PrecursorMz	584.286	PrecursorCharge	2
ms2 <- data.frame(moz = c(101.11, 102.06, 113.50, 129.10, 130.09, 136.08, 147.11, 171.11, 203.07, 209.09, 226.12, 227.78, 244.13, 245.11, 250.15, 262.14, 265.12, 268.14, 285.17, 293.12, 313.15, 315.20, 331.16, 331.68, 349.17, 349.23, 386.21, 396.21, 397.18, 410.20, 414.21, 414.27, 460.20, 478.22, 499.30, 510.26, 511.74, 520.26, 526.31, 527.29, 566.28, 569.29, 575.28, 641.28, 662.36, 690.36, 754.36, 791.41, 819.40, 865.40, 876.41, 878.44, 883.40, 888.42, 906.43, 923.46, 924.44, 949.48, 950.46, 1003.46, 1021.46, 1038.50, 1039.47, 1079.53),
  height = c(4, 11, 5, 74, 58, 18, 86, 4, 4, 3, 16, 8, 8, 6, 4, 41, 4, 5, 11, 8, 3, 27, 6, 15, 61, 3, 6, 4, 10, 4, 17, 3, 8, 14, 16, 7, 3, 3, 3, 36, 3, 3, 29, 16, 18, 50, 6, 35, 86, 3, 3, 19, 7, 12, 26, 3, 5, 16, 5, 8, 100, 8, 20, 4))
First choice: AGREIYESDK
Certainty: firm
Alternatives: none in contention
Modifications: none; Formula: C49H78N14O19; Calculated monoisotopic mass: 1166.5568 Da; Cleavages seen: 8 of 9; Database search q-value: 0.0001; Protein match: Titin (Ttn, A2ASS6); Residues: 4380-4389; Precursor neutral mass: 1166.557 Da; Order not shown by the fragments: A1-G2
Explained peaks:
101.11  Imm-K
102.06  Imm-E
129.10  y1-H2O
130.09  y1-NH3
136.08  Imm-Y
147.11  y1
203.07  internal SD
244.13  y2-H2O
245.11  y2-NH3
262.14  y2
265.12  internal YE-CO
268.14  b3-NH3
285.17  b3
293.12  internal YE
331.16  y3-H2O
349.17  y3
386.21  a4
397.18  b4-NH3
410.20  b7^2
414.21  b4
460.20  y4-H2O
478.22  y4
499.30  a5
510.26  b5-NH3
511.74  y8-NH3^2
520.26  y8^2
527.29  b5
575.28  p-H2O^2
641.28  y5
662.36  a6
690.36  b6
754.36  y6
791.41  a7
819.40  b7
865.40  y7-H2O
878.44  a8
883.40  y7
888.42  b8-H2O
906.43  b8
1003.46  b9-H2O
1021.46  b9

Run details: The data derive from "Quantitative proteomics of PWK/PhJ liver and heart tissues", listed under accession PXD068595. The sample material stems from Mus musculus. Study of the PWK/PhJ mouse as a model of diet-induced steatohepatitis with cardiac dysfunction. Male and female mice housed at thermoneutral or room temperature were fed chow or Western diet, and liver and heart tissues were profiled by label-free proteomics. Experimental condition: strain: PWK/PhJ; material: heart. The digest was prepared with trypsin. Recorded with HCD fragmentation (instrument: Orbitrap Exploris 480).